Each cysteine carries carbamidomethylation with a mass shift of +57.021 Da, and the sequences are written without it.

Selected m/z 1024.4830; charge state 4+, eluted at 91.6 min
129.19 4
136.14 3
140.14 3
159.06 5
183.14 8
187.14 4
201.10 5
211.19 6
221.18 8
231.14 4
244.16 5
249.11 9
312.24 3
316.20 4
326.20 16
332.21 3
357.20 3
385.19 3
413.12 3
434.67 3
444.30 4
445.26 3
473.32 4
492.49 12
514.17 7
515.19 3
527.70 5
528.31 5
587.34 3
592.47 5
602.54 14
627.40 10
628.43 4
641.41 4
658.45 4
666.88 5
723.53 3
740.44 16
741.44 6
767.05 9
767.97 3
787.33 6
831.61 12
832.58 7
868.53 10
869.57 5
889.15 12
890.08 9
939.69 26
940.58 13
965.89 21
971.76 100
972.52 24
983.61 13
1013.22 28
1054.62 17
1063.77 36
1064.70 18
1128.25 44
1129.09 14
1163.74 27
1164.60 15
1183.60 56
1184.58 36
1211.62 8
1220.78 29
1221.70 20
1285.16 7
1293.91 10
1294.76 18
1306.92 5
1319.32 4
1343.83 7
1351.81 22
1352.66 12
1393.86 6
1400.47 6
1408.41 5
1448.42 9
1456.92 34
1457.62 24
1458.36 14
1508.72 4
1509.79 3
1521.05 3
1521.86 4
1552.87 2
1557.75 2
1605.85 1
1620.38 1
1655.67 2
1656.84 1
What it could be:
#1 DRIELLQDAEPLDFNAETFTDESLEPESGRYQPGGR (confidence 0.99)
Mods: none; Share of listed intensity explained: 62%; Protein: G-protein coupled receptor-associated protein LMBRD2 (Lmbrd2, Q8C561); Residues: 646-681; Organism: Mus musculus; Measured neutral mass: 4093.903 Da; Order taken from the database: D1-I3, E4-L5, S23-L24, P26-R36
Peak annotations: 136.14 [Y immonium]; 244.16 [a2]; 357.20 [a3]; 385.19 [b3]; 492.49 [b8 2+]; 592.47 [b10 2+]; 602.54 [y11 2+]; 627.40 [b5]; 628.43 [b5 M+1]; 666.88 [y12 2+]; 740.44 [b6]; 741.44 [b6 M+1]; 767.05 [y14 2+]; 831.61 [y15 2+]; 868.53 [b7]; 869.57 [b7 M+1]; 889.15 [y16 2+]; 939.69 [y17 2+]; 971.76 [y26 3+]; 983.61 [b8]; 1013.22 [y18 2+]; 1054.62 [b9]; 1063.77 [y19 2+]; 1128.25 [y20 2+]; 1163.74 [y21 2+]; 1183.60 [b10]; 1184.58 [b10 M+1]; 1211.62 [y22-H2O 2+]; 1220.78 [y22 2+]; 1285.16 [y23-H2O 2+]; 1293.91 [y23 2+]; 1351.81 [y24 2+]; 1393.86 [b12]; 1408.41 [y25 2+]; 1456.92 [y26 2+]; 1508.72 [b13]; 1509.79 [b13 M+1]

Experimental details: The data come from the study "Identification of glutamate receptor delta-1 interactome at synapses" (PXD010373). Biological source: Mus musculus. Experimental condition: strain: Swiss; material: brain synaptic membrane fraction; time: postnatal day 15; extract: immunoprecipitation, on-bead tryptic digest. Enzyme used for proteolysis: trypsin. Fragmentation was carried out by HCD, with Orbitrap Fusion Lumos as the instrument. Fragment m/z values are accurate only to about 0.5.